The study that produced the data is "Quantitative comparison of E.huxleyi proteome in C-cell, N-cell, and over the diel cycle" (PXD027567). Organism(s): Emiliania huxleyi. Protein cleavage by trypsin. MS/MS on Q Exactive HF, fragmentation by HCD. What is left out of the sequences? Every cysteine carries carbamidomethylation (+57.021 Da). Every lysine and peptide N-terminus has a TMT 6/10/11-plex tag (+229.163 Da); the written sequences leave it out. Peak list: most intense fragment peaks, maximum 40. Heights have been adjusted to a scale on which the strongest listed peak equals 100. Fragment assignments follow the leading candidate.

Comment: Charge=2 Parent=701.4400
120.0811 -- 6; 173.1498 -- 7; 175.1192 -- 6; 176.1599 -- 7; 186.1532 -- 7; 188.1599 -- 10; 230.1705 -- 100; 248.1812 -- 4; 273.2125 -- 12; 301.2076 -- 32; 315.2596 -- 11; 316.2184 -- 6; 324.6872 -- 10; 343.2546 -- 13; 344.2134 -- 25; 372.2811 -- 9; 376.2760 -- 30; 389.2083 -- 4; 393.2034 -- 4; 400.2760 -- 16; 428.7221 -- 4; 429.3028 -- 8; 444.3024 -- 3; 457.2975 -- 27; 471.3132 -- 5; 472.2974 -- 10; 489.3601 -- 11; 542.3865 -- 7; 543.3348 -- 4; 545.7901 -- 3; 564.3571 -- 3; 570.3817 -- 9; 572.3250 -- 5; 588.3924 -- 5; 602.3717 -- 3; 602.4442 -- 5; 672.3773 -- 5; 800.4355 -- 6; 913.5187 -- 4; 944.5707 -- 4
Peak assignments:
ion	m/z
whole tag	230.1705
a1	315.2596
b1	343.2546
y1	376.2760
a2	444.3024
b2	472.2974
y2	489.3601
b3	543.3348
y3	602.4442
b4	672.3773
b5	800.4355
b6	913.5187
Top hit: IEAEQILK
How sure: confident
Other candidates: -
Modified residues: only the fixed ones; Formula: C58[13C]8H114N12[15N]2O18; Monoisotopic mass: 1400.8645 Da; Precursor error: +0.7 ppm; Share of listed intensity explained: 45%; Backbone bonds with an ion: 7 of 7; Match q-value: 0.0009; From protein: ATP-dependent Clp protease proteolytic subunit (EMIHUDRAFT_436915, R1DIQ2); Location: 178-185; Organism: Emiliania huxleyi; Order not fixed by the main ion series: none